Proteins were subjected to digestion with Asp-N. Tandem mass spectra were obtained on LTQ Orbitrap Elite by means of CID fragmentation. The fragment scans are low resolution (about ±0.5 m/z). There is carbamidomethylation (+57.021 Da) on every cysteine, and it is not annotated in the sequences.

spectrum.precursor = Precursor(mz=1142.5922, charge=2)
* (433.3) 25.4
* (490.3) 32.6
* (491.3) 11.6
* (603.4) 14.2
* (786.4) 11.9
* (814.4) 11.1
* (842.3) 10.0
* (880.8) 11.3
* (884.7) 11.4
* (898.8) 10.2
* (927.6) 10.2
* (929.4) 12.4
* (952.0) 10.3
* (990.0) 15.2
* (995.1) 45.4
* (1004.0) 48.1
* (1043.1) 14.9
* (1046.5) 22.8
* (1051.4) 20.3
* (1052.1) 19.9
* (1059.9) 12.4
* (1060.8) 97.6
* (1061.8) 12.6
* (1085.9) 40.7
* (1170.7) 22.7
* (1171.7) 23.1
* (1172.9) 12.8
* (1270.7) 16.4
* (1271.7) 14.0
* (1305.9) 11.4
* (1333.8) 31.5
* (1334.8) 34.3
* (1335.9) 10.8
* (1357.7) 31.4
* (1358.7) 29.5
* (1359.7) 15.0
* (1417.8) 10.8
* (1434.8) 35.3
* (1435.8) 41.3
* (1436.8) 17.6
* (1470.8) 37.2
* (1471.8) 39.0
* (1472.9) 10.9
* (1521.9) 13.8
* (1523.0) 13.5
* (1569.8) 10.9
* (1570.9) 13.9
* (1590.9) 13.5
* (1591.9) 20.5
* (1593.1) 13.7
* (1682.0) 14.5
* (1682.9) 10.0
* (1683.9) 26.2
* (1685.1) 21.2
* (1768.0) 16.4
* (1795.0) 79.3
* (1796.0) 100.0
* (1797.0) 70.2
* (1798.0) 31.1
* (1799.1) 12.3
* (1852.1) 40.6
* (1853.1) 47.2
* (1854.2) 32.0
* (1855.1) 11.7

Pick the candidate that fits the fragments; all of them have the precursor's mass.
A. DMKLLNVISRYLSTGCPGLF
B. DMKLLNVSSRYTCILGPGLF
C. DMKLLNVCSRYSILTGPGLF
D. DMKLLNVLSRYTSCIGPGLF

Choice D, DMKLLNVLSRYTSCIGPGLF.

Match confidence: firm
Fragment annotation:
- 433.3: y4
- 490.3: y5 +G
- 603.4: y6 +I
- 1270.7: y11
- 1357.7: y12 +S
- 1470.8: y13 +L
- 1569.8: y14 +V
- 1683.9: y15 +N
- 1797.0: y16 +L
- 814.4: b7
- 927.6: b8 +L
- 1170.7: b10 +SR
- 1333.8: b11 +Y
- 1434.8: b12 +T
- 1521.9: b13 +S
- 1682.0: b14 +C
- 1795.0: b15 +I
- 1852.1: b16 +G
- 1417.8: b12-17
- 786.4: a7
- 491.3: y5 isotope
- 1271.7: y11 isotope
- 1358.7: y12 isotope
- 1471.8: y13 isotope
- 1523.0: b13 isotope
- 1682.9: b14 isotope
- 1685.1: y15 isotope
- 1796.0: b15 isotope
- 1798.0: y16 isotope
- 1853.1: b16 isotope